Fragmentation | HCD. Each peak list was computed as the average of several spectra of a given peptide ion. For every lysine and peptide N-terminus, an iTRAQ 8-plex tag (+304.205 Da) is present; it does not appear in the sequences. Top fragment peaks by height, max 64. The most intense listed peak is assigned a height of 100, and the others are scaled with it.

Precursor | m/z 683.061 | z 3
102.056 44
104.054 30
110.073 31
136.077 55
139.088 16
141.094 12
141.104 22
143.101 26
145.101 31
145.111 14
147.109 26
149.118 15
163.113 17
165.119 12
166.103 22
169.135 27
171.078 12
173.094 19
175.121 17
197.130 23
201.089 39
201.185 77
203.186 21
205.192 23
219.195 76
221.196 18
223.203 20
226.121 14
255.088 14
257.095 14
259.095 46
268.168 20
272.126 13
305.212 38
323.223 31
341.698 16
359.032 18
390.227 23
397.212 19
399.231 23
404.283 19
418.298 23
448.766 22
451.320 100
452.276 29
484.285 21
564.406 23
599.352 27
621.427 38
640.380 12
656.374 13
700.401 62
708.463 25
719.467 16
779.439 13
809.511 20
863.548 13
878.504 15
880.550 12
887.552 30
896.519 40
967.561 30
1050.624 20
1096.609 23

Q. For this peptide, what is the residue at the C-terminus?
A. That is lysine (K).

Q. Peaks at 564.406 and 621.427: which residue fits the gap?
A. Subtraction gives 57.021, which matches the residue mass of glycine (G) (57.021).

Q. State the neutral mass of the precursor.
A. Neutral mass: 2046.161 Da; formula: (m/z − 1.00728) × 3.

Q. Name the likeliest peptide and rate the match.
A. FFTPVAEAATSGLK - secure, 99%

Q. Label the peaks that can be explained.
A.
451.320	y1
700.401	b3
102.056	imm. E
896.519	b5
305.212	tag ion
621.427	y3
967.561	b6
452.276	b1
599.352	b2
708.463	y4
1096.609	b7
564.406	y2
268.168	int PVA
809.511	y5
397.212	int PVAE
878.504	b5-H2O
779.439	b4-H2O
272.126	int AEA
880.550	y6

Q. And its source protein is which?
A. NADH oxidoreductase HCR (hcr, P75824), residues 227 to 240.

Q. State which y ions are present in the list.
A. y1, y2, y3, y4, y5 and y6.